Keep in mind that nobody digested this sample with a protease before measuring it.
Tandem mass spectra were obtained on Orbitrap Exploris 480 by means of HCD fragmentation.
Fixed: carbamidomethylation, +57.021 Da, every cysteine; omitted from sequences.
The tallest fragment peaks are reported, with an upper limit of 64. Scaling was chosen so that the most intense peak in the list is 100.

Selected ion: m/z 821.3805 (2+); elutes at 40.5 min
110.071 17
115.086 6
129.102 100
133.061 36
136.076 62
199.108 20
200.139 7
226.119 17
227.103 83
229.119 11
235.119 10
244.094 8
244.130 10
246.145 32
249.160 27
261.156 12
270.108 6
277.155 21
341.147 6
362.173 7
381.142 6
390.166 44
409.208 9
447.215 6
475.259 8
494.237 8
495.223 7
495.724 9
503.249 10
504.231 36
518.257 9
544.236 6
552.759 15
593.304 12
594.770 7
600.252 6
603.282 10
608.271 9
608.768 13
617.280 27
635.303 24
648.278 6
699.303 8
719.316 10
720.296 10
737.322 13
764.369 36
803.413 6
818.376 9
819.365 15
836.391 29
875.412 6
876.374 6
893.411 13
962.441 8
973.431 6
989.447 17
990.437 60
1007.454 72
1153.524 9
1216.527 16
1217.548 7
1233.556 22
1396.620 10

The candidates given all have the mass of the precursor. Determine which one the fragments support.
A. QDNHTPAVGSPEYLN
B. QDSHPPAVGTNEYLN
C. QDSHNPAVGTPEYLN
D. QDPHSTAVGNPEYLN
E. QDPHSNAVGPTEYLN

Candidate D.

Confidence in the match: very strong
Annotation: 110.071 H immonium | 133.061 y1+ | 136.076 Y immonium | 199.108 int. PE-CO | 227.103 int. PE | 229.119 y2-NH3+ | 235.119 int. PH | 244.094 b2+ | 246.145 y2+ | 249.160 int. YL-CO | 277.155 int. YL | 341.147 b3+ | 390.166 int. PEY | 409.208 y3+ | 447.215 b9++ | 494.237 int. PHSTA | 495.223 b10-H2O++ | 495.724 b10-NH3++ | 503.249 int. PEYL | 504.231 b10++ | 552.759 b11++ | 593.304 int. PHSTAV | 608.271 b12-H2O++ | 608.768 b12-NH3++ | 617.280 b12++ | 635.303 y5+ | 648.278 b6-H2O+ | 719.316 b7-H2O+ | 720.296 b7-NH3+ | 737.322 b7+ | 818.376 b8-H2O+ | 819.365 b8-NH3+ | 836.391 b8+ | 893.411 b9+ | 989.447 b10-H2O+ | 990.437 b10-NH3+ | 1007.454 b10+ | 1216.527 b12-NH3+ | 1233.556 b12+ | 1396.620 b13+